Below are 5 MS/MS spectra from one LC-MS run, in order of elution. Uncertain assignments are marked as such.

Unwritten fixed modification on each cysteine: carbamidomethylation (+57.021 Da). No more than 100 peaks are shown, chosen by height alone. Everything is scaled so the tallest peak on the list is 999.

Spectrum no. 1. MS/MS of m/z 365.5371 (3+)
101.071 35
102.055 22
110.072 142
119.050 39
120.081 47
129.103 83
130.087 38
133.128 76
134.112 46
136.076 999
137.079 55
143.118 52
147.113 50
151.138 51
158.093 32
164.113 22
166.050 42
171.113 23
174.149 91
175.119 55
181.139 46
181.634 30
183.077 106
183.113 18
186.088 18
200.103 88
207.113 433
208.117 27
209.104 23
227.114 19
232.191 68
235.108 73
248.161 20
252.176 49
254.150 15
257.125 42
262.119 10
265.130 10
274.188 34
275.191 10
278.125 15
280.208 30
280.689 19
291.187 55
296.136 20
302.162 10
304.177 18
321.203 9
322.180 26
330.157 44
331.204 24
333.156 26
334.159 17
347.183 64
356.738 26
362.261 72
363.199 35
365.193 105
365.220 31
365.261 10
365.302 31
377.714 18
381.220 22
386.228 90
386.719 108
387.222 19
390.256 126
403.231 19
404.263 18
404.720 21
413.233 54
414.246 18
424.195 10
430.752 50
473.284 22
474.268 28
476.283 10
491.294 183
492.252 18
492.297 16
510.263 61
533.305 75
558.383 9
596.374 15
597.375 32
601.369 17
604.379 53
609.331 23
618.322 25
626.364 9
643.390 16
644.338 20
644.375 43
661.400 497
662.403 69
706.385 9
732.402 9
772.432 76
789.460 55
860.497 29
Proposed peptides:
* AYAQGISRTK: high, 99%
PTMs: none; Elemental formula: C47H79N15O15; Calculated mass: 1093.5880 Da
Peak labels:
| m/z | ion |
|---|---|
| 101.071 | imm Q |
| 129.103 | y1-H2O |
| 130.087 | y1-NH3 |
| 136.076 | imm Y |
| 137.079 | imm Y M+1 |
| 143.118 | internal GI-CO |
| 147.113 | y1 |
| 158.093 | internal QG-CO |
| 171.113 | internal GI |
| 186.088 | internal QG |
| 200.103 | internal AQ |
| 207.113 | a2 |
| 208.117 | a2 M+1 |
| 235.108 | b2 |
| 248.161 | y2 |
| 257.125 | internal AQG |
| 331.204 | y6^2+ |
| 386.228 | y7-H2O^2+ |
| 386.719 | y7-NH3^2+ |
| 387.222 | y7-NH3^2+ M+1 |
| 404.263 | y3 |
| 414.246 | internal GISR |
| 430.752 | y8^2+ |
| 473.284 | y4-H2O |
| 474.268 | y4-NH3 |
| 491.294 | y4 |
| 492.297 | y4 M+1 |
| 604.379 | y5 |
| 643.390 | y6-H2O |
| 644.375 | y6-NH3 |
| 661.400 | y6 |
| 662.403 | y6 M+1 |
| 772.432 | y7-NH3 |
| 789.460 | y7 |
| 860.497 | y8 |

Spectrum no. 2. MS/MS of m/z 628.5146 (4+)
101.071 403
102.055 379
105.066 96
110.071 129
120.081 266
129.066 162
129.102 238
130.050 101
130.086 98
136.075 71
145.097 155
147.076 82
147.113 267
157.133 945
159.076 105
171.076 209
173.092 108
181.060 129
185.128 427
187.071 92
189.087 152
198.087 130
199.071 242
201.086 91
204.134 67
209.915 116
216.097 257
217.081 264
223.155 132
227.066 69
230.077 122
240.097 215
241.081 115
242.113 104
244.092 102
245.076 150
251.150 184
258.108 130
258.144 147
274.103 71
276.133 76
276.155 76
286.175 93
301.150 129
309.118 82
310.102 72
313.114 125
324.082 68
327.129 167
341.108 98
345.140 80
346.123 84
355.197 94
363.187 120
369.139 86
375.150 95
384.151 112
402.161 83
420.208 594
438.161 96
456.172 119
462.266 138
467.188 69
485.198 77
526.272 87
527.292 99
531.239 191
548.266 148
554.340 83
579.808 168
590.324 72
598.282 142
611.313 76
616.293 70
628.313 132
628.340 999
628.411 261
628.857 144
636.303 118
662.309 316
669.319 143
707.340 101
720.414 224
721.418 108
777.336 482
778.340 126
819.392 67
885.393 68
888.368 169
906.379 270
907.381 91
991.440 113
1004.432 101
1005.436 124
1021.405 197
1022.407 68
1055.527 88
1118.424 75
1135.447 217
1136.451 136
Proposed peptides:
* ALTSADGASEEQSQNDEDNQGSEK picked at isotope +1: fairly high, 90%
PTMs: none; Elemental formula: C96H152N30O49; Calculated mass: 2509.0324 Da
Peak labels:
| m/z | ion |
|---|---|
| 101.071 | imm Q |
| 102.055 | imm E |
| 129.102 | y1-H2O |
| 130.086 | y1-NH3 |
| 147.113 | y1 |
| 157.133 | a2 |
| 173.092 | y3-H2O^2+ |
| 185.128 | b2 |
| 198.087 | internal GAS-H2O |
| 216.097 | internal GAS |
| 244.092 | internal ADG |
| 258.144 | y2-H2O |
| 274.103 | internal SAD |
| 276.155 | y2 |
| 286.175 | b3 |
| 327.129 | internal EQS-H2O |
| 345.140 | internal EQS |
| 346.123 | internal SEE |
| 355.197 | b4-H2O |
| 363.187 | y3 |
| 375.150 | internal TSAD |
| 402.161 | internal QGSE |
| 420.208 | y4 |
| 531.239 | y5-NH3 |
| 548.266 | y5 |
| 598.282 | b7-H2O |
| 616.293 | b7 |
| 662.309 | y6 |
| 669.319 | b8-H2O |
| 777.336 | y7 |
| 778.340 | y7 M+1 |
| 885.393 | b10-H2O |
| 888.368 | y8-H2O |
| 906.379 | y8 |
| 907.381 | y8 M+1 |
| 1021.405 | y9 |
| 1022.407 | y9 M+1 |
| 1118.424 | y10-NH3 |
| 1135.447 | y10 |
| 1136.451 | y10 M+1 |

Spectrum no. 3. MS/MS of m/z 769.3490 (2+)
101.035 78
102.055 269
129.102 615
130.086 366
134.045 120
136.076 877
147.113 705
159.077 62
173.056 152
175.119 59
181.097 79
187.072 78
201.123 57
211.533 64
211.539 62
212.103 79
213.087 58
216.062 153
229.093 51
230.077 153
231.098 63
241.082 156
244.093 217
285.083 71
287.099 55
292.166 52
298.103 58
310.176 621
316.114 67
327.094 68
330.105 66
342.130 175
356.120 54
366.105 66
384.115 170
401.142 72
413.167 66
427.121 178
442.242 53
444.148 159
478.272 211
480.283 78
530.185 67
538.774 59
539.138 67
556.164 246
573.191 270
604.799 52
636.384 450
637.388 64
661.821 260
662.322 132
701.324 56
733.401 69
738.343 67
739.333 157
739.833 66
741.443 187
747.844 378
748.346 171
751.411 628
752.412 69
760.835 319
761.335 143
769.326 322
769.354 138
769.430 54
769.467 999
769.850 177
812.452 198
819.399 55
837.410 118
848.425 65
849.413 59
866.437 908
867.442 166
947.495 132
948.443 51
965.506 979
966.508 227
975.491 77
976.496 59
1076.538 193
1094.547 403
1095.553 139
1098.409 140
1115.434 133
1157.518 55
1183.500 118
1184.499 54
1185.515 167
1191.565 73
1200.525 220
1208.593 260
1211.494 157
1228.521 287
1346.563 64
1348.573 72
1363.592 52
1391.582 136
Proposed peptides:
* [Carbamyl]-GDNNEVDDRGLYK: high, 99%
PTMs: carbamylation on the N-terminus; Elemental formula: C62H96N20O26; Calculated mass: 1536.6805 Da
Peak labels:
| m/z | ion |
|---|---|
| 101.035 | b1 |
| 102.055 | imm E |
| 129.102 | y1-H2O |
| 130.086 | y1-NH3 |
| 136.076 | imm Y |
| 147.113 | y1 |
| 216.062 | b2 |
| 229.093 | internal NN |
| 230.077 | internal DN |
| 244.093 | internal NE |
| 292.166 | y2-H2O |
| 310.176 | y2 |
| 330.105 | b3 |
| 427.121 | b4-NH3 |
| 442.242 | internal DRGL |
| 444.148 | b4 |
| 480.283 | y4 |
| 538.774 | y9-H2O^2+ |
| 556.164 | b5-NH3 |
| 573.191 | b5 |
| 604.799 | y10^2+ |
| 636.384 | y5 |
| 637.388 | y5 M+1 |
| 661.821 | y11^2+ |
| 662.322 | y11^2+ M+1 |
| 733.401 | y6-H2O |
| 751.411 | y6 |
| 752.412 | y6 M+1 |
| 760.835 | precursor-NH3^2+ |
| 761.335 | precursor-NH3^2+ M+1 |
| 848.425 | y7-H2O |
| 849.413 | y7-NH3 |
| 866.437 | y7 |
| 867.442 | y7 M+1 |
| 947.495 | y8-H2O |
| 965.506 | y8 |
| 966.508 | y8 M+1 |
| 1076.538 | y9-H2O |
| 1094.547 | y9 |
| 1095.553 | y9 M+1 |
| 1098.409 | b10-NH3 |
| 1115.434 | b10 |
| 1191.565 | y10-NH3 |
| 1200.525 | a11 |
| 1208.593 | y10 |
| 1211.494 | b11-NH3 |
| 1228.521 | b11 |
| 1363.592 | a12 |
| 1391.582 | b12 |

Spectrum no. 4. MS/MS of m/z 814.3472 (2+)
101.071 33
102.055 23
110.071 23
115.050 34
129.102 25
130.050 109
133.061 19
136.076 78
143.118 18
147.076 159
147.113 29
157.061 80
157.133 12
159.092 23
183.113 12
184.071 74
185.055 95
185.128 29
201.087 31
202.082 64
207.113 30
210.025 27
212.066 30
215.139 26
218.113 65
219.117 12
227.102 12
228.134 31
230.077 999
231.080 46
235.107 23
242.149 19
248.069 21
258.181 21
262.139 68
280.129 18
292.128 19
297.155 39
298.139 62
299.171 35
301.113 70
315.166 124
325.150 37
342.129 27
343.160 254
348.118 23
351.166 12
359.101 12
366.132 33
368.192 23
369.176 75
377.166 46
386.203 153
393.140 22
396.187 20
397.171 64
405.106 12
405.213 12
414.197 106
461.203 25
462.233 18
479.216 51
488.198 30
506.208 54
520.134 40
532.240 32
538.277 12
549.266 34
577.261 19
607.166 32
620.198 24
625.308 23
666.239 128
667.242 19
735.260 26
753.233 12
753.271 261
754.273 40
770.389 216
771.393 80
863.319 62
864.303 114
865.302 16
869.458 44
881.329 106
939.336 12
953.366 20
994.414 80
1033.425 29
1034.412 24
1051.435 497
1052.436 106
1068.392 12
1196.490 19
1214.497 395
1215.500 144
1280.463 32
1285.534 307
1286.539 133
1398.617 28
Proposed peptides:
* NN[Deamidated]IAYGLQSCEDDK: medium, 75%
* N[Deamidated]NIAYGLQSCEDDK: very low, 20%
The doubt is over which residue is modified.
Peak labels (top candidate):
| m/z | ion |
|---|---|
| 101.071 | imm Q |
| 102.055 | imm E |
| 129.102 | y1-H2O |
| 136.076 | imm Y |
| 147.113 | y1 |
| 157.133 | internal IA-CO |
| 185.128 | internal IA |
| 202.082 | a2 |
| 207.113 | internal AY-CO |
| 212.066 | b2-H2O |
| 230.077 | b2 |
| 231.080 | b2 M+1 |
| 235.107 | internal AY |
| 242.149 | internal LQ |
| 248.069 | internal SC |
| 262.139 | y2 |
| 292.128 | internal AYG |
| 299.171 | internal GLQ |
| 315.166 | a3 |
| 325.150 | b3-H2O |
| 343.160 | b3 |
| 377.166 | y3 |
| 386.203 | a4 |
| 396.187 | b4-H2O |
| 397.171 | b4-NH3 |
| 405.106 | internal CED |
| 405.213 | internal IAYG |
| 414.197 | b4 |
| 462.233 | internal YGLQ |
| 488.198 | y4-H2O |
| 506.208 | y4 |
| 520.134 | internal CEDD |
| 549.266 | a5 |
| 577.261 | b5 |
| 666.239 | y5 |
| 667.242 | y5 M+1 |
| 735.260 | y6-H2O |
| 753.271 | y6 |
| 754.273 | y6 M+1 |
| 863.319 | y7-H2O |
| 864.303 | y7-NH3 |
| 865.302 | y7-NH3 M+1 |
| 881.329 | y7 |
| 994.414 | y8 |
| 1033.425 | y9-H2O |
| 1034.412 | y9-NH3 |
| 1051.435 | y9 |
| 1052.436 | y9 M+1 |
| 1196.490 | y10-H2O |
| 1214.497 | y10 |
| 1215.500 | y10 M+1 |
| 1285.534 | y11 |
| 1286.539 | y11 M+1 |
| 1398.617 | y12 |

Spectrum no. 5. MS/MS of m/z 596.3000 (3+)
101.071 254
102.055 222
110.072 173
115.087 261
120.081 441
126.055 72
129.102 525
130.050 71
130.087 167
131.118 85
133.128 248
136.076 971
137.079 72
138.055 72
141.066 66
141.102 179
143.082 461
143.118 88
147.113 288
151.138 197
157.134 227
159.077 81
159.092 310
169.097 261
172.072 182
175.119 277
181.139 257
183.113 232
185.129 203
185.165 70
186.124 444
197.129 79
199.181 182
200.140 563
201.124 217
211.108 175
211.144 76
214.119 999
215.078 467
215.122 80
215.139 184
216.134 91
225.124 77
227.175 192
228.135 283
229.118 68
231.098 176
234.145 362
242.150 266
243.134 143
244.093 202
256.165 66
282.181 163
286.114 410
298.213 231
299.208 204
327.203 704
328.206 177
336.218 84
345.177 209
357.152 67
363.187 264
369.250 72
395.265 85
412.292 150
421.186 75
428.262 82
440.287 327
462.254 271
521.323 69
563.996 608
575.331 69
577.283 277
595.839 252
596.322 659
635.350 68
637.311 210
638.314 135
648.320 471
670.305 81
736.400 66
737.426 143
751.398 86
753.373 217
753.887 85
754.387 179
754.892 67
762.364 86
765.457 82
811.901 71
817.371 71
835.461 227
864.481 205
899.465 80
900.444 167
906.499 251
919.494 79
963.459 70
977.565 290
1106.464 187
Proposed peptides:
* AAALLLQN[Deamidated]DNNADVESK: medium, 70%
* AAALLLQNDN[Deamidated]NADVESK: very low, 25%
The doubt is over which residue is modified.
Peak labels (top candidate):
| m/z | ion |
|---|---|
| 101.071 | imm Q |
| 102.055 | imm E |
| 115.087 | a2 |
| 129.102 | y1-H2O |
| 130.087 | y1-NH3 |
| 143.082 | b2 |
| 147.113 | y1 |
| 186.124 | a3 |
| 214.119 | b3 |
| 215.122 | b3 M+1 |
| 216.134 | y2-H2O |
| 234.145 | y2 |
| 256.165 | internal AAL |
| 298.213 | internal ALL |
| 299.208 | a4 |
| 327.203 | b4 |
| 328.206 | b4 M+1 |
| 345.177 | y3-H2O |
| 363.187 | y3 |
| 369.250 | internal AALL |
| 412.292 | a5 |
| 440.287 | b5 |
| 462.254 | y4 |
| 577.283 | y5 |
| 648.320 | y6 |
| 762.364 | y7 |
| 1106.464 | y10 |

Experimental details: Species sampled: Homo sapiens. Enzyme: trypsin. Fragmentation type: HCD.